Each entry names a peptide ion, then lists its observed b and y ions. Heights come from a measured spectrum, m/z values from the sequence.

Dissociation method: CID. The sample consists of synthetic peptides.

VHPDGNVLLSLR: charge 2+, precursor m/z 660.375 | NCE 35
237.135	20	b2
288.203	1	y2
310.643	1	b6^2
334.187	1	b3
350.739	1	y6^2
360.177	1	b7^2
375.235	1	y3
407.761	1	y7^2
436.272	1	y8^2
449.214	1	b4
473.261	1	b9^2
488.319	1	y4
493.785	1	y9^2
506.236	1	b5
516.777	1	b10^2
542.311	8	y10^2
573.319	1	b11^2
601.403	3	y5
610.841	6	y11^2
620.279	1	b6
700.472	1	y6
719.347	1	b7
814.515	1	y7
832.431	1	b8
871.536	2	y8
945.515	1	b9
986.563	1	y9
1032.547	1	b10
1083.616	100	y10
1145.631	1	b11

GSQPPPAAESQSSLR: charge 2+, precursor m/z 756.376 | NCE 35
273.119	1	b3
288.203	1	y2
370.172	1	b4
375.235	1	y3
439.222	1	y8^2
462.267	1	y4
467.225	1	b5
523.267	1	y10^2
564.278	1	b6
571.794	2	y11^2
590.326	1	y5
620.320	100	y12^2
635.315	1	b7
677.358	2	y6
684.349	3	y13^2
706.352	1	b8
727.865	1	y14^2
806.400	2	y7
835.394	1	b9
877.437	2	y8
922.427	1	b10
948.474	1	y9
1045.527	1	y10
1050.485	1	b11
1137.517	1	b12
1142.580	6	y11
1224.549	1	b13
1239.633	11	y12
1337.633	1	b14

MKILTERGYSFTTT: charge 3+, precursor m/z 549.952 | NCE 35
187.117	1	b3^2
221.113	3	y2
260.143	1	b2
294.183	1	b5^2
322.161	1	y3
373.227	1	b3
436.755	1	b7^2
465.265	1	b8^2
466.727	1	y8^2
469.229	1	y4
486.311	1	b4
531.249	1	y9^2
556.261	1	y5
581.772	1	y10^2
587.359	1	b5
590.313	1	b10^2
638.314	1	y11^2
663.847	7	b11^2
694.856	1	y12^2
714.371	36	b12^2
719.325	1	y6
758.904	1	y13^2
764.895	100	b13^2
776.346	2	y7
872.502	1	b7
932.447	1	y8
1092.587	1	b9

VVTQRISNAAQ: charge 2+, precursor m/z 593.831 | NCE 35
199.144	7	b2
218.114	24	y2
289.151	9	y3
300.192	3	b3
349.221	1	b6^2
380.209	1	y7^2
403.194	12	y4
428.250	4	b4
444.238	1	y8^2
449.759	1	b8^2
485.277	22	b9^2
490.226	29	y5
494.762	72	y9^2
520.796	49	b10^2
544.296	6	y10^2
584.352	47	b5
603.310	13	y6
697.436	53	b6
759.411	13	y7
784.468	44	b7
887.469	8	y8
898.510	28	b8
969.548	48	b9
988.517	32	y9
1040.585	100	b10
1087.585	1	y10

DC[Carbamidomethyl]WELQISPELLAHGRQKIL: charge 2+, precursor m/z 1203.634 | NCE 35
373.281	1	y3
462.144	4	b3
501.340	2	y4
591.187	13	b4
639.388	1	y11^2
657.441	4	y5
687.914	3	y12^2
704.271	16	b5
714.462	30	y6
731.430	2	y13^2
787.972	2	y14^2
832.329	12	b6
851.521	38	y7
875.417	1	b15^2
908.544	18	y16^2
922.558	33	y8
945.413	17	b7
953.467	2	b16^2
973.065	8	y17^2
1017.497	8	b17^2
1032.446	10	b8
1035.642	17	y9
1066.105	12	y18^2
1081.544	55	b18^2
1129.498	79	b9
1138.086	57	b19^2
1146.120	100	y19^2
1148.726	26	y10
1258.541	2	b10
1277.769	3	y11
1371.625	3	b11
1374.822	65	y12
1461.854	86	y13
1484.709	4	b12
1555.746	4	b13
1574.938	25	y14
1692.805	12	b14
1702.996	12	y15
1749.827	2	b15
1816.080	3	y16
1905.928	2	b16
1945.123	1	y17

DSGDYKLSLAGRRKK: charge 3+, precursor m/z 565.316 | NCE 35
203.066	4	b2
216.158	1	y3^2
260.088	3	b3
275.208	1	y2
294.209	1	y4^2
322.719	1	y5^2
358.238	1	y6^2
375.115	8	b4
390.182	1	b7^2
431.309	1	y3
433.698	1	b8^2
458.296	10	y8^2
490.240	3	b9^2
514.838	32	y9^2
525.759	2	b10^2
538.178	8	b5
554.269	10	b11^2
578.885	36	y10^2
587.410	5	y4
632.320	2	b12^2
644.431	4	y5
660.417	50	y11^2
666.273	1	b6
710.371	5	b13^2
715.469	1	y6
717.931	24	y12^2
746.441	100	y13^2
774.418	27	b14^2
779.357	2	b7
789.957	7	y14^2
828.553	1	y7
866.389	1	b8
915.585	1	y8
979.473	1	b9
1028.669	1	y9
1050.510	1	b10

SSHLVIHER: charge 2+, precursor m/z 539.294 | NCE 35
175.071	9	b2
175.119	9	y1
213.111	1	b4^2
262.645	1	b5^2
304.162	10	y2
312.130	24	b3
319.187	2	b6^2
327.190	3	y5^2
387.716	2	b7^2
425.214	26	b4
441.220	24	y3
452.238	100	b8^2
452.262	100	y7^2
524.283	48	b5
554.305	37	y4
637.367	13	b6
653.373	62	y5
766.457	37	y6
774.426	6	b7
903.468	10	b8
903.516	10	y7
990.548	1	y8

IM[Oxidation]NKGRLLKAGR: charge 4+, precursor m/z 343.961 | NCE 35
116.574	1	y2^2
144.429	1	y4^3
152.092	5	y3^2
175.119	1	y1
182.124	1	y5^3
216.140	1	y4^2
232.140	7	y2
239.467	1	b6^3
252.136	1	b4^2
261.127	1	b2
272.682	1	y5^2
303.178	15	y3
314.857	1	b8^3
333.558	2	y9^3
371.572	37	y10^3
407.275	1	y7^2
415.239	16	b7^2
420.584	100	y11^3
431.272	2	y4
435.785	10	y8^2
471.781	5	b8^2
499.833	2	y9^2
503.265	1	b4
535.829	12	b9^2
544.357	1	y5
556.854	1	y10^2
560.286	1	b5
571.347	1	b10^2
630.372	1	y11^2
657.441	1	y6
716.387	1	b6
813.542	1	y7
829.471	1	b7
942.555	1	b8

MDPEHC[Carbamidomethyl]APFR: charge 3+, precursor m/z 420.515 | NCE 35
175.119	1	y1
210.124	1	y3^2
247.075	16	b2
305.618	1	b5^2
322.187	1	y2
325.658	1	y5^2
344.127	1	b3
385.633	1	b6^2
394.187	2	y6^2
419.240	1	y3
458.708	1	y7^2
469.678	1	b8^2
490.277	1	y4
507.235	100	y8^2
543.213	1	b9^2
564.748	32	y9^2
610.229	1	b5
650.308	1	y5
770.260	1	b6
787.367	1	y6
841.297	1	b7
916.409	1	y7

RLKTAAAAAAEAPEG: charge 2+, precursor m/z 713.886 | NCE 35
205.082	1	y2
270.192	1	b2
302.135	50	y3
373.172	12	y4
392.245	1	b8^2
398.287	3	b3
427.764	4	b9^2
463.283	6	b10^2
499.335	2	b4
502.214	1	y5
527.804	16	b11^2
563.322	19	b12^2
570.372	4	b5
573.251	3	y6
579.293	1	y13^2
611.849	7	b13^2
635.836	1	y14^2
641.409	7	b6
644.289	3	y7
676.370	17	b14^2
783.484	12	b8
786.363	1	y9
854.521	15	b9
857.400	1	y10
925.558	12	b10
928.437	1	y11
1029.485	1	y12
1054.600	25	b11
1125.637	100	b12
1157.580	1	y13
1270.664	1	y14

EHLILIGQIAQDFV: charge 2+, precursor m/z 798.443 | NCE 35
265.155	5	y2
267.109	2	b2
380.182	18	y3
380.193	18	b3
493.277	17	b4
508.240	12	y4
509.308	4	b9^2
544.827	3	b10^2
579.277	22	y5
606.361	34	b5
608.856	6	b11^2
666.370	27	b12^2
692.361	19	y6
719.445	100	b6
739.904	71	b13^2
776.466	19	b7
820.420	3	y7
877.441	70	y8
904.525	24	b8
990.525	31	y9
1017.609	56	b9
1088.646	34	b10
1103.609	37	y10
1216.694	32	y11
1216.705	32	b11
1329.778	2	y12
1331.732	17	b12
1478.800	1	b13